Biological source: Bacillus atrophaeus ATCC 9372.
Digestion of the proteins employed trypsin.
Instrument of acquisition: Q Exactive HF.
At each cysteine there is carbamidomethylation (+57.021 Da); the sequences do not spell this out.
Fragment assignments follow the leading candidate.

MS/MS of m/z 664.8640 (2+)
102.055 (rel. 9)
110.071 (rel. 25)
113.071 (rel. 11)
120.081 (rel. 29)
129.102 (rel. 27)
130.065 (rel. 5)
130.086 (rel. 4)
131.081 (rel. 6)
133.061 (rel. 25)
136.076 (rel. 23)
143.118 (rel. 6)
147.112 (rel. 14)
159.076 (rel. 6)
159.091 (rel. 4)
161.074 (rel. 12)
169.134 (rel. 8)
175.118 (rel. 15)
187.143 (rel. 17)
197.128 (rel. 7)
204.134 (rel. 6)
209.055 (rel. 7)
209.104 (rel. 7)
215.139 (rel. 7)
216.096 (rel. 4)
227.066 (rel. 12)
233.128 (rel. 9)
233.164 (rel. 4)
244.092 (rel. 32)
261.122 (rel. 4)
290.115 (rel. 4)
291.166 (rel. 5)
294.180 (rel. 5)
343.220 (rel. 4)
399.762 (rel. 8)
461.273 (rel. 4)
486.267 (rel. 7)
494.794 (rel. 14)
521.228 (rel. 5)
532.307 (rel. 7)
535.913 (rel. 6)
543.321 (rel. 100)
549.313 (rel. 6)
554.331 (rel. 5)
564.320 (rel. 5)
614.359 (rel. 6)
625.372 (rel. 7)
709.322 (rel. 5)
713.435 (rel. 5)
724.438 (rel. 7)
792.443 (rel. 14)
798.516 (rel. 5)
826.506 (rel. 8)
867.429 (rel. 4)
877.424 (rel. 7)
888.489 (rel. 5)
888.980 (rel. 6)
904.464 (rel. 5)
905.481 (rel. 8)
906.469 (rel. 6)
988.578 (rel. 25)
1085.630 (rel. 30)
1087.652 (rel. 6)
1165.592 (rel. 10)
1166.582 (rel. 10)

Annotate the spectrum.
y1+ +K at 147.112, y2+ +G at 204.134, y3+ +S at 291.166, y5+ +VA at 461.273, y6+ +A at 532.307, y10+ at 988.578, y10++ at 494.794, y11+ +P at 1085.630, y11++ at 543.321, b2+ +DQ at 244.092, y1-H2O+ at 129.102, y1-NH3+ at 130.086, b2-NH3+ at 227.066, b12-NH3+ at 1165.592, a2+ at 216.096, AS-CO internal at 131.081, AS internal at 159.076, PV-CO internal at 169.134, PV internal at 197.128, PPV internal at 294.180, PPVFL internal at 554.331, PPVFLA internal at 625.372, imm(F) at 120.081

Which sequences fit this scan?
DQPPVFLAVASGK
Estimated probability: 99%

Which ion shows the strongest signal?
m/z 543.321 represents y11++, namely the last 11 residues (PPVFLAVASGK), charge 2+.

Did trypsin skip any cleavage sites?
The peptide contains none.

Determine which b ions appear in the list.
b2.